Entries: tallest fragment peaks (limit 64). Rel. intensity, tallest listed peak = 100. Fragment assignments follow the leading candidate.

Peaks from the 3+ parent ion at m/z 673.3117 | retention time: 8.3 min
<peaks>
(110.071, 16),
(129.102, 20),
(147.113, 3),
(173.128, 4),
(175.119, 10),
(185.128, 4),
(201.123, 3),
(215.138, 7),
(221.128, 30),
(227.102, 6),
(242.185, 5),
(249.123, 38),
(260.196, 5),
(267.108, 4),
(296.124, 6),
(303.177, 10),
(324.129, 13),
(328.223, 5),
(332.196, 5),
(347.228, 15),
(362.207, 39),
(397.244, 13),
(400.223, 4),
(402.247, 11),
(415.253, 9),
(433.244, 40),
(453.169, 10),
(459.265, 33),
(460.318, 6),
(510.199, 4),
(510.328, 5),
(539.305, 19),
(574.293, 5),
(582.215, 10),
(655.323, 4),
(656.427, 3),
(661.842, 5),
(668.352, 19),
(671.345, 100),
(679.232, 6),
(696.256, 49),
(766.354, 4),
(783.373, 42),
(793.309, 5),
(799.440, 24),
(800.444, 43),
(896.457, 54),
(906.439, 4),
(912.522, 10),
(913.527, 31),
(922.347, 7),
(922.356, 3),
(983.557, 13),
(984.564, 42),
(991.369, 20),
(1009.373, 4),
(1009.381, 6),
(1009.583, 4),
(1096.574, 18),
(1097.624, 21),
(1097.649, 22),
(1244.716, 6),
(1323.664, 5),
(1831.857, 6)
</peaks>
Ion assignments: y_1 +R 175.119, y_2 +Q 303.177, y_3 +V 402.247, y_4 +H 539.305, y_5 +E 668.352, y_6 +D 783.373, y_7 +L 896.457, y_9 +SI 1096.574, y_11²⁺ +PE 661.842, y_15 1831.857, b_3 +DAH 324.129, b_4 +E 453.169, b_5 +E 582.215, b_6 +N 696.256, b_7 +P 793.309, b_8 +E 922.356, b_9 +S 1009.381, y_6-NH3 766.354, b_6-NH3 679.232, b_9-H2O 991.369, Imm-H 110.071
Match: DAHEENPESILDEHVQR [near certain]
PTMs: none
Chemical formula: C83H128N26O33
Calculated monoisotopic mass: 2016.9137 Da
Mass error: -0.2 ppm
Backbone bonds with an ion: 15 of 16
Observed mass: 2016.913 Da
Order not shown by the fragments: D1-A2

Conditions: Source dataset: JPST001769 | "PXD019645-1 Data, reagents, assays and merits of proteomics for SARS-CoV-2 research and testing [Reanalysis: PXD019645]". Protease for the digest: trypsin. Measured on Orbitrap Fusion Lumos.